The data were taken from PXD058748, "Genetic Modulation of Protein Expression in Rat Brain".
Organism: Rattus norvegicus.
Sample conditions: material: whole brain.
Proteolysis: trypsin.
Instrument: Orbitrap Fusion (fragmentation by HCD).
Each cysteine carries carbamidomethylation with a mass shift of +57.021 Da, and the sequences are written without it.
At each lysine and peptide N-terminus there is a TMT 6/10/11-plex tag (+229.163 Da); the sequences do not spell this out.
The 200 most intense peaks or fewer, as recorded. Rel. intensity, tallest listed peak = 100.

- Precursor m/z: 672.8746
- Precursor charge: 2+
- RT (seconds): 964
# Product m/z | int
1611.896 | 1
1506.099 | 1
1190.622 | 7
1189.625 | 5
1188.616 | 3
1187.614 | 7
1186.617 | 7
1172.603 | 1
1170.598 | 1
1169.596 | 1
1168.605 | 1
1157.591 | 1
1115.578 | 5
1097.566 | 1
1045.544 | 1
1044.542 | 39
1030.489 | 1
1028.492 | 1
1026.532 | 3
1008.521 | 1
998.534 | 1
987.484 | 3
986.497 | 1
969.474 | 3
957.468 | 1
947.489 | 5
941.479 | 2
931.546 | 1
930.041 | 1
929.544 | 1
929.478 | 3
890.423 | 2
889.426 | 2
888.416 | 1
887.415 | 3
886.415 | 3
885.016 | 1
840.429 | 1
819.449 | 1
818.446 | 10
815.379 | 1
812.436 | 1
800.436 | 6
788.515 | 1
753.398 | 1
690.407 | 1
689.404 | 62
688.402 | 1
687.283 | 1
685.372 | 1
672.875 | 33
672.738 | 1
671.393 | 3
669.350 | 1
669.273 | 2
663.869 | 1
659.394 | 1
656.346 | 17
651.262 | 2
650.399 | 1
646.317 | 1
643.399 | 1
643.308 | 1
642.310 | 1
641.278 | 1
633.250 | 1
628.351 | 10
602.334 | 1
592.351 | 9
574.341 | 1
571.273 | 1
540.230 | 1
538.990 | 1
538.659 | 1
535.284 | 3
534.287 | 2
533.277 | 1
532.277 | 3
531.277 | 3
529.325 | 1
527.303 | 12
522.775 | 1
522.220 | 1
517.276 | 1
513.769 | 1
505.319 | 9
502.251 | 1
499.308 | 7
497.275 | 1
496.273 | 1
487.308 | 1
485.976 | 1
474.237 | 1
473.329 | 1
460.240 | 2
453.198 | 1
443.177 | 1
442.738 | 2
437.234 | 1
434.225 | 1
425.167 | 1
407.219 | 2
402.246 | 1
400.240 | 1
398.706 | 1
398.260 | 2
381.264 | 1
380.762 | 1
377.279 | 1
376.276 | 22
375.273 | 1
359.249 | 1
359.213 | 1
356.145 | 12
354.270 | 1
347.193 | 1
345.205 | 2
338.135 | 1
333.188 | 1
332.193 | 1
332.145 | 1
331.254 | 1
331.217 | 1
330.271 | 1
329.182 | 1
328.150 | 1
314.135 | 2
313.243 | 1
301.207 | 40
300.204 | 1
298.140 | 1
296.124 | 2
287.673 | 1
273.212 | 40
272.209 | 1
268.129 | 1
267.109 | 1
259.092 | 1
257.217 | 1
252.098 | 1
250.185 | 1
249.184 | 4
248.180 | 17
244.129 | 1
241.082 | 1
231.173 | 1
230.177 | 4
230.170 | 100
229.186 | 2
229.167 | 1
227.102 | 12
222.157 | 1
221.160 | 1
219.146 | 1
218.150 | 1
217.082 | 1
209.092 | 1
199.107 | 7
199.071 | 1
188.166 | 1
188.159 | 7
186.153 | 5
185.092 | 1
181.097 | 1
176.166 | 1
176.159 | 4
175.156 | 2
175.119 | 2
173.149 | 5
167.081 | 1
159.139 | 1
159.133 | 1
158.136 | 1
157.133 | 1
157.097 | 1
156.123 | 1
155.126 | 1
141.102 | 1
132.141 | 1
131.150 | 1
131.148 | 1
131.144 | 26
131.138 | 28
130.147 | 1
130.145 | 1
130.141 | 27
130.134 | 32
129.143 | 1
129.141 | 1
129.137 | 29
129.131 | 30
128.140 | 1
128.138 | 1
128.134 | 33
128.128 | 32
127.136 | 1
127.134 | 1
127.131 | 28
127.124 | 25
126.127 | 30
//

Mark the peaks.
376.276 y1+ +K; 505.319 y2+ +E; 592.351 y3+ +S; 689.404 y4+ +P; 345.205 y4++; 818.446 y5+ +E; 947.489 y6+ +E; 1044.542 y7+ +P; 522.775 y7++; 301.207 b1+ +A; 398.260 b2+ +P; 527.303 b3+ +E; 656.346 b4+ +E; 753.398 b5+ +P; 840.429 b6+ +S; 969.474 b7+ +E; 359.249 y1-NH3+; 487.308 y2-H2O+; 574.341 y3-H2O+; 671.393 y4-H2O+; 800.436 y5-H2O+; 929.478 y6-H2O+; 1026.532 y7-H2O+; 513.769 y7-H2O++; 273.212 a1+; 499.308 a3+; 628.351 a4+; 812.436 a6+; 941.479 a7+; 663.869 prec-H2O++; 672.875 prec++; 157.097 internal PS-CO; 167.081 internal PS-H2O; 185.092 internal PS; 199.071 internal SE-H2O; 199.107 internal PE-CO; 209.092 internal PE-H2O; 217.082 internal SE; 227.102 internal PE; 241.082 internal EE-H2O; 259.092 internal EE; 296.124 internal EPS-H2O; 314.135 internal EPS; 338.135 internal PEE-H2O; 356.145 internal PEE; 443.177 internal EEPS; 453.198 internal PEEP; 540.230 internal PEEPS; 669.273 internal PEEPSE; 230.170 intact tag; 126.127 reporter ion; 127.124 reporter ion; 127.131 reporter ion; 127.134 reporter ion; 127.136 reporter ion; 128.128 reporter ion; 128.134 reporter ion; 128.138 reporter ion; 128.140 reporter ion; 129.131 reporter ion; 129.137 reporter ion; 129.141 reporter ion; 129.143 reporter ion; 130.134 reporter ion; 130.141 reporter ion; 130.145 reporter ion; 130.147 reporter ion; 131.138 reporter ion; 131.144 reporter ion; 131.148 reporter ion; 131.150 reporter ion; 231.173 intact tag isotope; 377.279 y1+ isotope; 690.407 y4+ isotope; 819.449 y5+ isotope; 1045.544 y7+ isotope

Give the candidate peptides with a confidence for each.
APEEPSEK
ID confidence: 99%

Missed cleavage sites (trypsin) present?
None were missed.

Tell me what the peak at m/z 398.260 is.
You are looking at b2+ at m/z 398.260, which corresponds to the first 2 residues (AP), charge 1+.

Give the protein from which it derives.
DDB1- and CUL4-associated factor 6 (Dcaf6, A0A8I5ZQH9), residues 616 to 623.

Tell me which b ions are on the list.
b1, b2, b3, b4, b5, b6 and b7.